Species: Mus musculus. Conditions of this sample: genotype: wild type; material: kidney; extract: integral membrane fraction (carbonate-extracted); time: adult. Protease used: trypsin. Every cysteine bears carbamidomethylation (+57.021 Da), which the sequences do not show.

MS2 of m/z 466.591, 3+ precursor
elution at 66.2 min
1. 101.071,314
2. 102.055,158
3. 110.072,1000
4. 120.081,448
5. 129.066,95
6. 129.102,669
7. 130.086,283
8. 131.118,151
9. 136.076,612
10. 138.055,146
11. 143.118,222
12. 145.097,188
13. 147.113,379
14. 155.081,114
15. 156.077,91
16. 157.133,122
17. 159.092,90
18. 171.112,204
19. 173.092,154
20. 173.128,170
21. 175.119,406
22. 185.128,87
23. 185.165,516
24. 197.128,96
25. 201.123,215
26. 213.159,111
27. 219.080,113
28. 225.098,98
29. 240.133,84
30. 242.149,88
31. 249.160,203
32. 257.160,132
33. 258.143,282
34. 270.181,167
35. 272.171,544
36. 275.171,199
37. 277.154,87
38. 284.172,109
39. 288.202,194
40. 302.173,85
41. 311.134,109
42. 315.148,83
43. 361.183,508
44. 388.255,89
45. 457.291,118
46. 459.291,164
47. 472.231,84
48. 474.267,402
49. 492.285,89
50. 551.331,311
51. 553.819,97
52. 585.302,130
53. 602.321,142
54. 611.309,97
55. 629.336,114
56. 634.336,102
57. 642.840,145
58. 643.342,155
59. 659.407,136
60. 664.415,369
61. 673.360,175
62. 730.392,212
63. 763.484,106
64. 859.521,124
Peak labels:
ion	m/z
imm Q	101.071
imm H	110.072
y1-H2O	129.102
y1-NH3	130.086
y1	147.113
y2-H2O	257.160
y2-NH3	258.143
y2	275.171
y3	388.255
y4	459.291
y10-H2O^2	553.819
y11^2	642.840
y11^2 M+1	643.342
y6	659.407
y8	859.521
Top hit: LCQHSLSLAIQK
Match confidence: almost certain, 99%
Other candidates: none in contention
Modifications: only the fixed ones
Molecular formula: C60H104N18O18S
Bond coverage: 7 of 11
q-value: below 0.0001
Protein match: Alpha-N-acetylgalactosaminide alpha-2,6-sialyltransferase 2 (St6galnac2, P70277)
Residues: 64-75
Taxon: Mus musculus
Measured neutral mass: 1396.751 Da
Likely also present: IYYGTEAQIGER, charge 3, m/z 467.23; its peaks: y1 175.119, b2 277.154, y3 361.183, y4 474.267, y5 602.321, y6 673.360